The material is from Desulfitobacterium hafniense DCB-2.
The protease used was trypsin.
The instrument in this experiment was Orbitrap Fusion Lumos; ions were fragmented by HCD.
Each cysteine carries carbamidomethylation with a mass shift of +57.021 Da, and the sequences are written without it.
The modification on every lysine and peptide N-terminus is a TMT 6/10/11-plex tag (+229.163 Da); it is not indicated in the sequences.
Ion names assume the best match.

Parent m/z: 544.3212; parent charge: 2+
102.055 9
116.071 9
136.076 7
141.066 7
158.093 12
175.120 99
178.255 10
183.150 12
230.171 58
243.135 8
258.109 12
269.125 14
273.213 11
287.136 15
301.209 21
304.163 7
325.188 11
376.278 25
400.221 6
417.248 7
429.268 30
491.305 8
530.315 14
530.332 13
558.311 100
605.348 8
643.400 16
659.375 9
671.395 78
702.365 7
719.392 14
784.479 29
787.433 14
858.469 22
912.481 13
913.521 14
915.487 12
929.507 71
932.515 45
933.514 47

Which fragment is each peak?
- 175.120: y1 +R
- 304.163: y2 +E
- 417.248: y3 +I
- 530.332: y4 +I
- 659.375: y5 +E
- 787.433: y6 +Q
- 301.209: b1 +A
- 429.268: b2 +Q
- 558.311: b3 +E
- 671.395: b4 +I
- 784.479: b5 +I
- 913.521: b6 +E
- 158.093: y1-NH3
- 287.136: y2-NH3
- 400.221: y3-NH3
- 273.213: a1
- 530.315: a3
- 643.400: a4
- 243.135: EI internal
- 258.109: QE internal
- 102.055: E immonium
- 230.171: intact tag

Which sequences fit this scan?
AQEIIER, 99%

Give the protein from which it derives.
tRNA modification GTPase MnmE (mnmE, Q24M98), residues 27 to 33; number of other genes with the same peptide: 1.

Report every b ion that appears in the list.
b1, b2, b3, b4, b5 and b6.